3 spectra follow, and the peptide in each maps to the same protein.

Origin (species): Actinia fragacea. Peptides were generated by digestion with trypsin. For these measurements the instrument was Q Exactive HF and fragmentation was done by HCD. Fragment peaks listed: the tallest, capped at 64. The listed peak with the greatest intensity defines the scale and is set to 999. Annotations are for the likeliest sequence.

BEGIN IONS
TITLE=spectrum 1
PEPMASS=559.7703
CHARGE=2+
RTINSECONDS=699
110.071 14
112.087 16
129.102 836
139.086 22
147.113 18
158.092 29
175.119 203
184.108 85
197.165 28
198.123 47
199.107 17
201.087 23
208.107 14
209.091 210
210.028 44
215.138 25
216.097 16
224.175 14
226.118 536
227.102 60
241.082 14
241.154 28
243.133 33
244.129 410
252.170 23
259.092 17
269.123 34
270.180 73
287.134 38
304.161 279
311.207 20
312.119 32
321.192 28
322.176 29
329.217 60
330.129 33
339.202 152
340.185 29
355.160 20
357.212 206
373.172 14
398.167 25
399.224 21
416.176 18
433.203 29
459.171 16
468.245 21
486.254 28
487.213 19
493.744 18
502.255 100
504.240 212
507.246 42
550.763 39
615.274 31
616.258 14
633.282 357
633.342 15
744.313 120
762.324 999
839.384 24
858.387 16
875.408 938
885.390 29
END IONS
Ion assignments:
* 175.119 = y1 +R
* 304.161 = y2 +E
* 433.203 = y3 +E
* 504.240 = y4 +A
* 633.282 = y5 +E
* 762.324 = y6 +E
* 875.408 = y7 +I
* 502.255 = y8(2+) +K
* 244.129 = b2 +DK
* 357.212 = b3 +I
* 486.254 = b4 +E
* 158.092 = y1-NH3
* 287.134 = y2-NH3
* 416.176 = y3-NH3
* 487.213 = y4-NH3
* 615.274 = y5-H2O
* 616.258 = y5-NH3
* 744.313 = y6-H2O
* 858.387 = y7-NH3
* 493.744 = y8-NH3(2+)
* 226.118 = b2-H2O
* 227.102 = b2-NH3
* 339.202 = b3-H2O
* 340.185 = b3-NH3
* 468.245 = b4-H2O
* 329.217 = a3
* 550.763 = precursor-H2O(2+)
* 201.087 = EA internal
* 215.138 = IE-CO internal
* 241.082 = EE-H2O internal
* 243.133 = IE internal
* 259.092 = EE internal
* 312.119 = EEA-H2O internal
* 330.129 = EEA internal
* 459.171 = EEAE internal
* 112.087 = imm. R-NH3
Rank 1: DKIEEAEER, 0.99

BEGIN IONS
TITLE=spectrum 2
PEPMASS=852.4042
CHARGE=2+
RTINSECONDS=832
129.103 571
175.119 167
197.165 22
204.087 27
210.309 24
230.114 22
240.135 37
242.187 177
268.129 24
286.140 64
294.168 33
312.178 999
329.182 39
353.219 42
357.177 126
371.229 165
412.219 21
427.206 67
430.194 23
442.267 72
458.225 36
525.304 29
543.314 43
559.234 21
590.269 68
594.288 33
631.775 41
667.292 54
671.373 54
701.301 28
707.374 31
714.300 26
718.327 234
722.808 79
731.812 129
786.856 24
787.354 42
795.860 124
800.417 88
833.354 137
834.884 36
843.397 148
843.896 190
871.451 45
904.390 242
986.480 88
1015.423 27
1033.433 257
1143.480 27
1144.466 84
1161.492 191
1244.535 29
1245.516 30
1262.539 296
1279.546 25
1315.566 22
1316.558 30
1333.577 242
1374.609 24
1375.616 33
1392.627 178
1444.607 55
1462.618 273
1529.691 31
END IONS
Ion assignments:
* 175.119 = y1 +R
* 312.178 = y2 +H
* 427.206 = y3 +D
* 590.269 = y4 +Y
* 718.327 = y5 +Q
* 833.354 = y6 +D
* 904.390 = y7 +A
* 1033.433 = y8 +E
* 1161.492 = y9 +Q
* 1262.539 = y10 +T
* 631.775 = y10(2+)
* 1333.577 = y11 +A
* 667.292 = y11(2+)
* 1462.618 = y12 +E
* 731.812 = y12(2+)
* 795.860 = y13(2+) +K
* 242.187 = b2 +LK
* 371.229 = b3 +E
* 442.267 = b4 +A
* 543.314 = b5 +T
* 671.373 = b6 +Q
* 800.417 = b7 +E
* 871.451 = b8 +A
* 986.480 = b9 +D
* 1392.627 = b12 +QYD
* 1529.691 = b13 +H
* 294.168 = y2-H2O
* 701.301 = y5-NH3
* 1015.423 = y8-H2O
* 1143.480 = y9-H2O
* 1144.466 = y9-NH3
* 1244.535 = y10-H2O
* 1245.516 = y10-NH3
* 1315.566 = y11-H2O
* 1316.558 = y11-NH3
* 1444.607 = y12-H2O
* 722.808 = y12-H2O(2+)
* 786.856 = y13-H2O(2+)
* 787.354 = y13-NH3(2+)
* 353.219 = b3-H2O
* 525.304 = b5-H2O
* 1374.609 = b12-H2O
* 843.397 = precursor-H2O(2+)
* 843.896 = precursor-NH3(2+)
* 230.114 = TQ internal
* 329.182 = KEA internal
* 430.194 = EATQ internal
* 1375.616 = b12-H2O 13C
Rank 1: LKEATQEADQYDHR, 0.99

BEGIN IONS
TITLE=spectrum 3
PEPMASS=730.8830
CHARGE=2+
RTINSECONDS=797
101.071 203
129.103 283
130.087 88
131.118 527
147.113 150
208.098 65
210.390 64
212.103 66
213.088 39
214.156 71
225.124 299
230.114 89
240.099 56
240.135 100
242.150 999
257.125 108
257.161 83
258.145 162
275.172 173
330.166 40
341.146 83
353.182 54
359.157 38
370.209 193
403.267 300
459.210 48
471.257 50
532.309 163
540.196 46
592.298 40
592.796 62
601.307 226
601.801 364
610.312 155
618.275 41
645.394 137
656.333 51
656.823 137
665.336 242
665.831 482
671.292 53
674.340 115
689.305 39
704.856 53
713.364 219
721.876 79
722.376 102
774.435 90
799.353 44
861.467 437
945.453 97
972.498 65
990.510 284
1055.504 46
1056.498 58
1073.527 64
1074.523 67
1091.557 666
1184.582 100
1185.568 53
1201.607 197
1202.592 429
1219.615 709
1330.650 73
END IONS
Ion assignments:
* 147.113 = y1 +K
* 275.172 = y2 +Q
* 403.267 = y3 +K
* 532.309 = y4 +E
* 645.394 = y5 +L
* 774.435 = y6 +E
* 861.467 = y7 +S
* 990.510 = y8 +E
* 1091.557 = y9 +T
* 1219.615 = y10 +Q
* 610.312 = y10(2+)
* 674.340 = y11(2+) +Q
* 242.150 = b2 +LQ
* 370.209 = b3 +Q
* 471.257 = b4 +T
* 129.103 = y1-H2O
* 130.087 = y1-NH3
* 257.161 = y2-H2O
* 258.145 = y2-NH3
* 972.498 = y8-H2O
* 1074.523 = y9-NH3
* 1201.607 = y10-H2O
* 1202.592 = y10-NH3
* 601.307 = y10-H2O(2+)
* 601.801 = y10-NH3(2+)
* 1330.650 = y11-NH3
* 665.336 = y11-H2O(2+)
* 665.831 = y11-NH3(2+)
* 225.124 = b2-NH3
* 353.182 = b3-NH3
* 799.353 = b7-NH3
* 214.156 = a2
* 721.876 = precursor-H2O(2+)
* 722.376 = precursor-NH3(2+)
* 212.103 = QT-H2O internal
* 230.114 = QT internal
* 257.125 = QQ internal
* 330.166 = SEL internal
* 341.146 = QTE-H2O internal
* 359.157 = QTE internal
* 459.210 = ESEL internal
* 101.071 = imm. Q
Rank 1: LQQTESELEKQK, 0.99

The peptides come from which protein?
Tropomyosin-2-like (LOC116295717, A0A6P8I3W1, Actinia tenebrosa).

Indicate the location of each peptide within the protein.
DKIEEAEER (21-29), LKEATQEADQYDHR (114-127), LQQTESELEKQK (135-146).

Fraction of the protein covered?
They cover 35 of 252 residues (14%).